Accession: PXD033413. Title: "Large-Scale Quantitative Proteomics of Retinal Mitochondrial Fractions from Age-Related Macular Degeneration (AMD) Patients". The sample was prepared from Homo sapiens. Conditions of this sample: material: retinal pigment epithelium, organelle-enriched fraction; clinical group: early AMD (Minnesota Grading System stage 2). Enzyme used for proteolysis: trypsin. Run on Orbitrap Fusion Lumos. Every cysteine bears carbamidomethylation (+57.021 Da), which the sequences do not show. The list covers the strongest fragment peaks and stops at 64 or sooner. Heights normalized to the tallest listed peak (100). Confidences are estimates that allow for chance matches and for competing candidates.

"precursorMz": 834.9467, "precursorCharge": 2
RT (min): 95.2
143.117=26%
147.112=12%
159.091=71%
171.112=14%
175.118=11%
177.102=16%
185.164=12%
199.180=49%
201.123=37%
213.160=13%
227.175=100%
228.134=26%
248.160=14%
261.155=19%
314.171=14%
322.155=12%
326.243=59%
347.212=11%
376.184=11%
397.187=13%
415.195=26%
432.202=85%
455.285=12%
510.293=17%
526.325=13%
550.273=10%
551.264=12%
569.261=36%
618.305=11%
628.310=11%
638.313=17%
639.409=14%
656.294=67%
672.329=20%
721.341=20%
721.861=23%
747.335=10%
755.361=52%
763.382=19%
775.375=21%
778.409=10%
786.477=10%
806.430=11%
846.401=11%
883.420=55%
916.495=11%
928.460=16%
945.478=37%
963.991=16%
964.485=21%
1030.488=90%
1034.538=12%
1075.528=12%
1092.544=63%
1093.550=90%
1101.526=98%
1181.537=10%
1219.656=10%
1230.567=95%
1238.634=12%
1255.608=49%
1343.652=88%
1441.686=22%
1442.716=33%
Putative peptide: LLVLEAFQVSHPCR
Assignment confidence: very high
Precursor error: -1.7 ppm
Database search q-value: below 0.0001
Protein's organism: Homo sapiens
Measured neutral mass: 1667.879 Da
Order not shown by the fragments: P12-C13
Assignments:
m/z 175.118: y1
m/z 185.164: internal-LV-CO
m/z 199.180: a2
m/z 213.160: internal-LV
m/z 227.175: b2
m/z 228.134: internal-QV
m/z 314.171: internal-LEA
m/z 326.243: b3
m/z 432.202: y3
m/z 455.285: internal-LVLE
m/z 551.264: y9++
m/z 569.261: y4
m/z 639.409: b6
m/z 656.294: y5
m/z 672.329: y11++
m/z 721.861: y12++
m/z 755.361: y6
m/z 778.409: y13++
m/z 786.477: b7
m/z 883.420: y7
m/z 1030.488: y8
m/z 1101.526: y9
m/z 1230.567: y10
m/z 1343.652: y11
m/z 1442.716: y12
Likely interfering peptide: EVWYFGLHYVDNK (2+, m/z 835.40): y1 147.112, y2 261.155, y3 376.184, b3 415.195, y5 638.313, y6 775.375, y8 945.478, y9 1092.544, y10 1255.608, y11 1441.686